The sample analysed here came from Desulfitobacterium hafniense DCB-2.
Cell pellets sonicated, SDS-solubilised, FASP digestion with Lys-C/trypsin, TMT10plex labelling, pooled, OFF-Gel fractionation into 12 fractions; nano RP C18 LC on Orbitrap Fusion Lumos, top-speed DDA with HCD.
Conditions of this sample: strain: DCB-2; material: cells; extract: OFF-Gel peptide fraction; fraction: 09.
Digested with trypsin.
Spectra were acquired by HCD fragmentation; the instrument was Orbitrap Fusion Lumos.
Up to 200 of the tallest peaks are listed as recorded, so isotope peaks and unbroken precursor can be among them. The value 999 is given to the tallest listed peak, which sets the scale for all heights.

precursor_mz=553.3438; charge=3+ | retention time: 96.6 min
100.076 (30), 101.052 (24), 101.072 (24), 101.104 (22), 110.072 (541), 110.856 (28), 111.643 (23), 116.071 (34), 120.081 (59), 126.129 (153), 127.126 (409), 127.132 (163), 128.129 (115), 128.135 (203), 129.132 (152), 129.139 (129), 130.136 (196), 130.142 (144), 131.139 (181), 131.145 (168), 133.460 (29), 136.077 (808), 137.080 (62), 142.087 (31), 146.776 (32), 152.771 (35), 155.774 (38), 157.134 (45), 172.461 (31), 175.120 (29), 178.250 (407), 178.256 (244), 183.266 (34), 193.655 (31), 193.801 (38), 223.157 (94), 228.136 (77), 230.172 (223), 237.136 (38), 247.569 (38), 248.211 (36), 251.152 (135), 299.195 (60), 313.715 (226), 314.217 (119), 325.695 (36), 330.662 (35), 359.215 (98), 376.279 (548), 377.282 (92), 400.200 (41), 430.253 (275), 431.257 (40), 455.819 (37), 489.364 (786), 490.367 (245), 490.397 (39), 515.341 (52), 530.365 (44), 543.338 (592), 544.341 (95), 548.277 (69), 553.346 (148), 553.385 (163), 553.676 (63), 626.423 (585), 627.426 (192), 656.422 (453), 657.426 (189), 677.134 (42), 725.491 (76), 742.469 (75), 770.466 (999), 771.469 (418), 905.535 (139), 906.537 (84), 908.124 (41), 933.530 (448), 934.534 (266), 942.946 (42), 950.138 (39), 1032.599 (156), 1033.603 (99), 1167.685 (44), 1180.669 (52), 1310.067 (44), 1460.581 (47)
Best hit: [TMT6plex]-Q[Deamidated]ALLNYVHLK[TMT6plex]
Confidence: high
Monoisotopic mass: 1656.9969 Da; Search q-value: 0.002; Organism: Desulfitobacterium hafniense; Precursor neutral mass: 1657.010 Da
What each peak is: b5+ = 770.47, Y immonium = 136.08, y2+ = 489.36, b3+ = 543.34, y3+ = 626.42, y1+ = 376.28, H immonium = 110.07, b4+ = 656.42, b6+ = 933.53, b5+ isotope = 771.47, tag reporter = 127.13, b2+ = 430.25, b6+ isotope = 934.53, y2+ isotope = 490.37, y3++ = 313.72, intact tag = 230.17, tag reporter = 128.14, tag reporter = 130.14, y3+ isotope = 627.43, b4+ isotope = 657.43, tag reporter = 131.14, tag reporter = 131.15, tag reporter = 127.13, b7+ = 1032.60, tag reporter = 126.13, tag reporter = 129.13, parent+++ = 553.35, tag reporter = 130.14, a6+ = 905.54, internal-HL = 251.15, tag reporter = 129.14, y3++ isotope = 314.22, tag reporter = 128.13, b7+ isotope = 1033.60, b1+ = 359.22, b3+ isotope = 544.34, internal-HL-CO = 223.16, y1+ isotope = 377.28, a6+ isotope = 906.54, internal-LN = 228.14, y4+ = 725.49, a5+ = 742.47, parent+++ isotope = 553.68, Y immonium isotope = 137.08, a3+ = 515.34, internal-YVH = 400.20, b2+ isotope = 431.26, internal-VH = 237.14